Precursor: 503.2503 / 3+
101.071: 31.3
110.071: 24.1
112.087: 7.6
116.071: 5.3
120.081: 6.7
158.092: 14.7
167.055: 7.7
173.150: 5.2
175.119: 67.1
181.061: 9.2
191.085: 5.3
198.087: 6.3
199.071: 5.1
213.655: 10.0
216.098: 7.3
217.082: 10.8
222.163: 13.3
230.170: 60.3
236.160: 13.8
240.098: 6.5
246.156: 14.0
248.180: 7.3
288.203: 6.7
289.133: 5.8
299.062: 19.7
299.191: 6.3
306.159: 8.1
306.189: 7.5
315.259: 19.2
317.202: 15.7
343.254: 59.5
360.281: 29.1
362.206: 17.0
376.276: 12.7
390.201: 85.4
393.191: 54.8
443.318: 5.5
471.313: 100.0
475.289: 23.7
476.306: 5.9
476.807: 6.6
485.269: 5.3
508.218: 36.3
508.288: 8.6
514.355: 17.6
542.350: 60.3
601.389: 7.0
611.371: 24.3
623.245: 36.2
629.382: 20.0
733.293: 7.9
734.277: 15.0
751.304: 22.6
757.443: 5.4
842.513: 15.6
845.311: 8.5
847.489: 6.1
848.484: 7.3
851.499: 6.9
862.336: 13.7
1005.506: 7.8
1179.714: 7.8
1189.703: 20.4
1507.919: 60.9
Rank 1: (tmt)-IQASQQDDSMR - confident
Mods: a TMT 6/10/11-plex tag on the N-terminus
Elemental formula: C57[13C]4H103N18[15N]O23S
Theoretical neutral mass: 1506.7299 Da
Explained intensity: 57%
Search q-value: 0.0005
Organism: Homo sapiens
Neutral mass: 1506.729 Da
Residues the ladder does not order: none
Peak annotations: 471.313 = b2, 175.119 = y1, 230.170 = intact tag, 542.350 = b3, 343.254 = b1, 393.191 = y3, 508.218 = y4, 623.245 = y5, 101.071 = immonium Q, 611.371 = b4-H2O, 751.304 = y6, 629.382 = b4, 315.259 = a1, 514.355 = a3, 734.277 = y6-NH3, 158.092 = y1-NH3, 862.336 = y7-NH3, 306.159 = y2, 733.293 = y6-H2O, 112.087 = immonium R-NH3, 216.098 = int(SQ), 601.389 = a4, 198.087 = int(SQ-H2O), 289.133 = y2-NH3, 443.318 = a2, 757.443 = b5

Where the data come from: In terms of species, the sample is from Homo sapiens. Sample conditions: material: esophageal biopsy; multiplexed: Barrett's esophagus, paired adjacent normal and non-Barrett's control biopsies. The digest was prepared with trypsin. These spectra were measured on Q Exactive HF-X. Multiply charged fragments may be listed at their singly charged m/z, since the data were charge-deconvoluted.